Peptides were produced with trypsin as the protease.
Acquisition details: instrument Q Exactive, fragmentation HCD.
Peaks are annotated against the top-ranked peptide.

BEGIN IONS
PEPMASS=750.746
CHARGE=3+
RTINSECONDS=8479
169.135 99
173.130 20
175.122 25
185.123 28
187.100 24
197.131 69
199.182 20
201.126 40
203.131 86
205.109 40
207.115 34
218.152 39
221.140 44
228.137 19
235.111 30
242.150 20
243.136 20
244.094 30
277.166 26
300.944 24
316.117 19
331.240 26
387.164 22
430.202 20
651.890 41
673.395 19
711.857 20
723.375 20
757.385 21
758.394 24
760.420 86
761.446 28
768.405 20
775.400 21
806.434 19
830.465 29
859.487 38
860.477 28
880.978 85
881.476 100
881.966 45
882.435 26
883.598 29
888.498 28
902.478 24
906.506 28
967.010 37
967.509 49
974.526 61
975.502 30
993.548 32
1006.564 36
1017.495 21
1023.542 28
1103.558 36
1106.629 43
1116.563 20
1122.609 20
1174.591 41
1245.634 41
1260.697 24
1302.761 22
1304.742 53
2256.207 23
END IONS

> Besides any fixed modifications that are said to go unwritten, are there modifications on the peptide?
No, none.

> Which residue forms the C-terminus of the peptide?
K, that is, lysine.

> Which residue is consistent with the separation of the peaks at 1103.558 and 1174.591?
The two peaks differ by 71.033; this matches alanine (A), residue mass 71.037.

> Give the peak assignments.
218.15 -> y2 +AK | 331.24 -> y3 +I | 673.40 -> y6 +DNI | 760.42 -> y7 +S | 859.49 -> y8 +V | 974.53 -> y9 +D | 1103.56 -> y10 +E | 1174.59 -> y11 +A | 1245.63 -> y12 +A | 235.11 -> b2 +YA | 906.51 -> b9 | 201.13 -> y2-NH3 | 775.40 -> b8-H2O | 888.50 -> b9-H2O | 207.12 -> a2 | 242.15 -> internal-VAA | 316.12 -> internal-AED

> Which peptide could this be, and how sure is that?
YASTIVSALVAAEDVSDNIIAK [0.99]

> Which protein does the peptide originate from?
HEAT repeat-containing protein 1 (HEATR1, Q9H583), residues 220 to 241.

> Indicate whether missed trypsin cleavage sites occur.
No missed cleavages.

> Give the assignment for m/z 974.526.
At m/z 974.526 the ion is y9, which denotes the last 9 residues (DVSDNIIAK), charge 1+.

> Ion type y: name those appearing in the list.
y2, y3, y6, y7, y8, y9, y10, y11 and y12.